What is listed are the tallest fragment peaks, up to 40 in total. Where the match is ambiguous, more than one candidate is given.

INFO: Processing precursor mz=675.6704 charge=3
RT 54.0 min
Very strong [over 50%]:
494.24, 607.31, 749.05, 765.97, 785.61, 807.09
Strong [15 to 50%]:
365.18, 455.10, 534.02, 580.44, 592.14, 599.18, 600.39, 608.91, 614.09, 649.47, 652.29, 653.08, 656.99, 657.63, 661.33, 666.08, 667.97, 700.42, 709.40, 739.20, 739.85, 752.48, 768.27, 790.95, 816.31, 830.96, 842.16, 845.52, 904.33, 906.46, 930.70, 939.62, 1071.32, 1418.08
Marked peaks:
807.09,y7
785.61,y14^2+
607.31,y5
494.24,y4
830.96,b15^2+
599.18,b6
842.16,y15^2+
939.62,b17^2+
455.10,b4
906.46,y16^2+
365.18,y3
904.33,b16^2+
1071.32,b10
657.63,y11^2+
661.33,y6-NH3
Proposed peptide: VNQIGSLTET[+27.9949]FEAIEM[+15.9949]AK
Posterior probability: 35%
Also possible: VNQIGSLT[+27.9949]ETFEAIEM[+15.9949]AK, probability 35%; VNQIGS[+27.9949]LTETFEAIEM[+15.9949]AK, probability 15%
Source protein: Enolase (eno, A0A2T5IN80); Location: 341-358

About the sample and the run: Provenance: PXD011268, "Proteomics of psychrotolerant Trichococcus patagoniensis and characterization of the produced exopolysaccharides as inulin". Derived from Trichococcus patagoniensis. Conditions of this sample: strain: DSM 18806T; material: cells; treatment: growth at 0 °C; extract: French press lysate, in-gel tryptic digest; fraction: gel slice c. Protease: trypsin. The peptide ions were fragmented by CID; the mass spectrometer was LTQ Orbitrap. Fragment m/z values are accurate only to about 0.5.